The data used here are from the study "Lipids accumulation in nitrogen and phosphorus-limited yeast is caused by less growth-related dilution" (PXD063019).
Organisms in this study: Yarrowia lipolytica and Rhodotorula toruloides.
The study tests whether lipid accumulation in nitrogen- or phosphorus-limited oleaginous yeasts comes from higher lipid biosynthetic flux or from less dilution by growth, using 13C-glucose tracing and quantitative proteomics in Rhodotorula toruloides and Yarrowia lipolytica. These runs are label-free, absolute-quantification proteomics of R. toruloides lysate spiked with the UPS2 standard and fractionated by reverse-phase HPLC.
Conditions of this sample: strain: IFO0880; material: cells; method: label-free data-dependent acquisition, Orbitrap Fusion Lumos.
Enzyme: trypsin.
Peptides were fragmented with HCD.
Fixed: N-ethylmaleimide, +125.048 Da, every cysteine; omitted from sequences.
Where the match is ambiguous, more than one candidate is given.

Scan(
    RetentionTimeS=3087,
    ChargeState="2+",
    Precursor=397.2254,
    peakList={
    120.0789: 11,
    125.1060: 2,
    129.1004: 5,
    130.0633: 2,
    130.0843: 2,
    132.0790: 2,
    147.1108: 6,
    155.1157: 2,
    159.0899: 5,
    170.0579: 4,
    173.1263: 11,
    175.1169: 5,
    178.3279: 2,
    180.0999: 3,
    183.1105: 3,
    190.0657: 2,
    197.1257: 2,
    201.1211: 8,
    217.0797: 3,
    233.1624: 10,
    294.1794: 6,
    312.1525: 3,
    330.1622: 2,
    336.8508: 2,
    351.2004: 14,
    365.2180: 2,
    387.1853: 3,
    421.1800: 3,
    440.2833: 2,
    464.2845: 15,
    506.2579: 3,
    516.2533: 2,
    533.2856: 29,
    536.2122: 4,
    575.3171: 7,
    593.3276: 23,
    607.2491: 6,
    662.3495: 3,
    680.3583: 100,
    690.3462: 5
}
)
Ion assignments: 147.1108 y1; 294.1794 y2; 351.2004 y3; 464.2845 y4; 593.3276 y5; 680.3583 y6; 201.1211 b2; 330.1622 b3; 129.1004 y1-H2O; 130.0843 y1-NH3; 575.3171 y5-H2O; 662.3495 y6-H2O; 183.1105 b2-H2O; 312.1525 b3-H2O; 173.1263 a2; 217.0797 internal SE; 387.1853 internal SELG; 120.0789 imm(F)
Proposed peptides:
  LSELGFK, probability 99%
Elemental formula: C37H60N8O11
Calculated mass: 792.4382 Da
Error: -2.4 ppm
Bond coverage: 6 of 6
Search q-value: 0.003
Precursor neutral mass: 792.436 Da
Termini: one end was not made by the enzyme
Order taken from the database: none